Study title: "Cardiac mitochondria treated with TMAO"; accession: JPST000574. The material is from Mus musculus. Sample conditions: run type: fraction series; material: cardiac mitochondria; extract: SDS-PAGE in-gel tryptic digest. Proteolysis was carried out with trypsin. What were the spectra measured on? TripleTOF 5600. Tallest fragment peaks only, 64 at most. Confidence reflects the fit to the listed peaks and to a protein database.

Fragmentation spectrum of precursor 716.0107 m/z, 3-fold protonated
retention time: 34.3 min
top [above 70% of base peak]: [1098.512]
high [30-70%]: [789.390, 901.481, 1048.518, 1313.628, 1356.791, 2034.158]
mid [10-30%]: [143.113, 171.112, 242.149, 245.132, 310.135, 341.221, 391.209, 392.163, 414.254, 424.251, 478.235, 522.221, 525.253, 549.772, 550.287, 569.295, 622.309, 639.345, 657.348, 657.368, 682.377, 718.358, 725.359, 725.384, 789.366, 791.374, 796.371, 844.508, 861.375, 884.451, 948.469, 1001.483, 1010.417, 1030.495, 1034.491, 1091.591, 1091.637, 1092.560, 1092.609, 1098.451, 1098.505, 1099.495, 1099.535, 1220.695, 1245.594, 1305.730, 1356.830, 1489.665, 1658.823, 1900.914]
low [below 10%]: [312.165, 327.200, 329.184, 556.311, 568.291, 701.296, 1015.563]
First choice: AVASLNTPFM[Oxidation]PPDPDVSPM[Oxidation]K
How sure: probable
Modified residues: oxidation on M10 and oxidation on M19 | Chemical formula: C94H148N22O31S2 | Mass error: -0.9 ppm | Share of listed intensity explained: 38% | Cleavages seen: 9 of 19 | Taxon: Mus musculus
Fragment annotation: 478.235 = y4, 789.390 = y7, 1098.512 = y10, 1489.665 = y13, 171.112 = b2, 242.149 = b3, 329.184 = b4, 556.311 = b6, 657.348 = b7, 901.481 = b9, 1048.518 = b10, 725.384 = y7-CH4SO, 424.251 = b5-H2O, 639.345 = b7-H2O, 884.451 = b9-NH3, 1030.495 = b10-H2O, 392.163 = int PFM[Oxidation], 522.221 = int PPDPD, 701.296 = int PFM[Oxidation]PPD